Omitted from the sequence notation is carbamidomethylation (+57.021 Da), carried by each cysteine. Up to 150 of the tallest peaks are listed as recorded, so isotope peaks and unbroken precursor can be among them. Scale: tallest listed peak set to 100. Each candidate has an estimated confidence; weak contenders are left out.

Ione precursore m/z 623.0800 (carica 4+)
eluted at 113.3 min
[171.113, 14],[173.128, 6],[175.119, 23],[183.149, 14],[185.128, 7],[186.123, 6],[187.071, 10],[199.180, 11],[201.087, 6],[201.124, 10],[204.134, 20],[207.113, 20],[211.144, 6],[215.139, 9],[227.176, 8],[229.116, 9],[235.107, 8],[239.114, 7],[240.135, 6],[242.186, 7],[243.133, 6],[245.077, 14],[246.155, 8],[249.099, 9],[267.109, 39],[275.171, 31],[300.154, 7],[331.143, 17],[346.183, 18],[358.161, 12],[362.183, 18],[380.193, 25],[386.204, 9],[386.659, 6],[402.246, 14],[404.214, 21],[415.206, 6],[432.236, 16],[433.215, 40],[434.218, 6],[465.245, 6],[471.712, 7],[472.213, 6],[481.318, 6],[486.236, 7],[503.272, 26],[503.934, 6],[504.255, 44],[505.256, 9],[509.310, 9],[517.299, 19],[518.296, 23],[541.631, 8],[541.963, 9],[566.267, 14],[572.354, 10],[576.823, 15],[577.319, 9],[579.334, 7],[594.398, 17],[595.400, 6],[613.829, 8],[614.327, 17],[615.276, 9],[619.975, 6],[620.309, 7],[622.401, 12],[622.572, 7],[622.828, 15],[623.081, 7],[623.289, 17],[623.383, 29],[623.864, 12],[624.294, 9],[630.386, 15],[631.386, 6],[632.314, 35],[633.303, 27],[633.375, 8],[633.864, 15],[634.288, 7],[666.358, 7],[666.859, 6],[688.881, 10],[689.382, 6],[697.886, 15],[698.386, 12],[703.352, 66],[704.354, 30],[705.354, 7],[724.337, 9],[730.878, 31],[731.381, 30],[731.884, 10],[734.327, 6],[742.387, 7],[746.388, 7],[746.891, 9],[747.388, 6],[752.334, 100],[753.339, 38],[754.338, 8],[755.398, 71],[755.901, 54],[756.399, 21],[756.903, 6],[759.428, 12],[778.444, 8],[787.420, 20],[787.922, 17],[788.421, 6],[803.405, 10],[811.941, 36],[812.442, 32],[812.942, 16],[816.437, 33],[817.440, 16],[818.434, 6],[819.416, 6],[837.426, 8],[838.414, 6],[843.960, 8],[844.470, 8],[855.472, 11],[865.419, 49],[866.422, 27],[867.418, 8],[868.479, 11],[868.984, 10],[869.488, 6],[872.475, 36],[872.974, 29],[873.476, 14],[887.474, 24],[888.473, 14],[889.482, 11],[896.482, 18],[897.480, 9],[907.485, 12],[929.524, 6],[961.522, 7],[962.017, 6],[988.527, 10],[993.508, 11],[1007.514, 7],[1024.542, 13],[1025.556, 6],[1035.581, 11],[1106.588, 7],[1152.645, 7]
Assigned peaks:
y1 +R: 175.12
y3 +GN: 346.18
y4 +S: 433.22
y5 +A: 504.26
y6 +E: 633.30
y7 +I: 746.39
y8 +G: 803.41
b2 +SF: 235.11
b7: 742.39
b8 +L: 855.47
b12++: 666.36
b13++ +E: 730.88
b14++ +L: 787.42
b15++ +L: 843.96
b16++ +G: 872.48
y4-H2O: 415.21
y5-H2O: 486.24
y6-H2O: 615.28
a2: 207.11
prec++++: 623.08
int. GIE: 300.15
int. IEH-H2O: 362.18
int. IEH: 380.19
y4 iso1: 434.22
y5 iso1: 505.26
b12++ iso1: 666.86
b13++ iso1: 731.38
b13++ iso2: 731.88
y7 iso1: 747.39
b14++ iso1: 787.92
b14++ iso2: 788.42
b16++ iso1: 872.97
b16++ iso2: 873.48
Putative IDs:
1. SFISGHILPIEHELLGIEASGNR: strong
Matched intensity: 23%; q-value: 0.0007; Protein: Acyl-CoA dehydrogenase family member 10 (NEMVEDRAFT_v1g102677, A7S305); Protein positions: 628-650; Species: Nematostella vectensis; Precursor neutral mass: 2488.291 Da; Order not shown by the fragments: S1-F2, I3-I7, P9-H12, G21-N22

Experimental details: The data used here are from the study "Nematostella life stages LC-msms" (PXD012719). The sample material stems from Nematostella vectensis. For digestion, trypsin was used. Measured on Q Exactive (HCD).